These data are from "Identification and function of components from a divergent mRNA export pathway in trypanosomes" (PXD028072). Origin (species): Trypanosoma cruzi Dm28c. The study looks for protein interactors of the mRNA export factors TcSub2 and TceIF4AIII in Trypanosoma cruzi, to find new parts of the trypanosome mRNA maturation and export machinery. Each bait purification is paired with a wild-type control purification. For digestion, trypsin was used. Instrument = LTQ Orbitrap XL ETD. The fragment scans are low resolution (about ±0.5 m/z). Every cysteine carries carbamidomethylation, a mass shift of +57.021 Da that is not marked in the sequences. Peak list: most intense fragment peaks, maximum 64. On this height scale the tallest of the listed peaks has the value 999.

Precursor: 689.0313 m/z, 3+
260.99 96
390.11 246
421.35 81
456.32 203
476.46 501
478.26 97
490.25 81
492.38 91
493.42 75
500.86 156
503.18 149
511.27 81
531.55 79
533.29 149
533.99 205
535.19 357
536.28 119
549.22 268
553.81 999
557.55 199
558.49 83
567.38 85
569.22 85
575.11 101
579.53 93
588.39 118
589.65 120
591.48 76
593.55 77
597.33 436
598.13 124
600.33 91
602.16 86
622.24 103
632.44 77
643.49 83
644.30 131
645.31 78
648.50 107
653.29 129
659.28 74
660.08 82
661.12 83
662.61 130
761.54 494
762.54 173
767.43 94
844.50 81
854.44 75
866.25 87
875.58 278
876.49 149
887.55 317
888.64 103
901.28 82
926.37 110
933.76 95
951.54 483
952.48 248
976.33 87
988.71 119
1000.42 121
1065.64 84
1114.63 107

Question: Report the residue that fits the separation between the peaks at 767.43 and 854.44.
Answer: The distance between the peaks is 87.01, which fits the residue mass of serine (S), 87.03.

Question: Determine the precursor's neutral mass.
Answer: It comes to 2064.072 Da, via (m/z − 1.00728) × 3.

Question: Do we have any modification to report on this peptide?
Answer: No, nothing to report.

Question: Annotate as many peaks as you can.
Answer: y5 at 567.38 | y7 +TV at 767.43 | y8 +S at 854.44 | y9 +P at 951.54 | y9²⁺ at 476.46 | y10 +N at 1065.64 | y10²⁺ at 533.29 | y17²⁺ at 926.37 | b8 at 887.55 | b9 +L at 1000.42 | b9²⁺ at 500.86 | b10 +N at 1114.63 | b11-H2O²⁺ at 597.33 | b8 isotope at 888.64 | y9 isotope at 952.48

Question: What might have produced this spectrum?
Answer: VNTKDDTILNPSTVYGVTK (prob. 0.99)